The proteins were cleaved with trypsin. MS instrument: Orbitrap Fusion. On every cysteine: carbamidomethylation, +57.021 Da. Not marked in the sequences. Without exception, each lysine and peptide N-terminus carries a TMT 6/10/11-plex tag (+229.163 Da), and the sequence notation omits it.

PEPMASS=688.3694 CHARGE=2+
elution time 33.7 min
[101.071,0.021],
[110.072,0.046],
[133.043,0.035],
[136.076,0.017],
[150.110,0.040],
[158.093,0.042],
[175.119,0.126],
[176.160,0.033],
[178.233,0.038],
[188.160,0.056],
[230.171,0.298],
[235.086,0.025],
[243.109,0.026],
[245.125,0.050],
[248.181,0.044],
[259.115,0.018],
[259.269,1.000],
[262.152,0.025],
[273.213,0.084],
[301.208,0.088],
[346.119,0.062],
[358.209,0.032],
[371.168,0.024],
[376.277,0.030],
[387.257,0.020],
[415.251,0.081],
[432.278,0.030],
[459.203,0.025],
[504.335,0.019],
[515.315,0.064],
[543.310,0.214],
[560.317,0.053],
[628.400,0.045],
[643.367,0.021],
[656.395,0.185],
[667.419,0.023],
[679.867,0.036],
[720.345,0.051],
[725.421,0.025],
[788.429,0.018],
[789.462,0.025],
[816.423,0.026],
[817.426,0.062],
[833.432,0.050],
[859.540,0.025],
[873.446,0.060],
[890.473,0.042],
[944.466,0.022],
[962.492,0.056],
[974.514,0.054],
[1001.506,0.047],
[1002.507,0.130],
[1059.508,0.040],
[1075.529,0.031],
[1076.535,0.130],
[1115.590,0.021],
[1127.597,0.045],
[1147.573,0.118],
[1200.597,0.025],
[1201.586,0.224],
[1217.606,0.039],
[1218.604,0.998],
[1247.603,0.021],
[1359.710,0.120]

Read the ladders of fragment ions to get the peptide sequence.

The precursor ion (m/z 688.3694, charge 2+) has a neutral mass of 1374.724 Da.

Here is the y series, read from the C-terminus and starting from water plus a proton (19.018):
y1 175.119: +156.101 = R
y2 262.152: +87.033 = S
y 560.317: +298.165 = residues not identified by this step
y 720.345: +160.028 = C(+57.02)
y 833.432: +113.087 = L/I
y 1075.529: +242.097 = a gap (could be N + Q, in either order)
How far from the last y ion to MH+? 300.20 = A with the terminal +229.16

b series, N-terminal end first, starting from the mass of a proton (1.007):
b1 301.208: +300.201 = A with the terminal +229.16
b2 415.251: +114.043 = N
b3 543.310: +128.059 = Q
b4 656.395: +113.085 = L/I
b5 816.423: +160.028 = C(+57.02)
b6 873.446: +57.023 = G
b7 1001.506: +128.060 = Q
Last b ion to whole peptide (MH+, less water): 356.21 = residues not identified by this step

The complement of y 262.152 lies 113.08 from b 1001.506: L/I

The peptide matched here is ANQLCGQLSR; its mass is calculated as 1374.724 Da. These steps cannot tell L from I.

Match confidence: very strong
Peaks accounted for: Imm-Q (101.071), Imm-C(cam) (133.043), y1-NH3 (158.093), y1 (175.119), intact tag (230.171), y2-NH3 (245.125), y2 (262.152), a1 (273.213), b1 (301.208), int CGQ (346.119), y3-NH3 (358.209), a2 (387.257), b2 (415.251), int QLCG (459.203), a3 (515.315), b3 (543.310), y5 (560.317), a4 (628.400), b4 (656.395), y6 (720.345), a5 (788.429), b5 (816.423), y7 (833.432), b6 (873.446), y8-NH3 (944.466), b7 (1001.506), y9 (1075.529)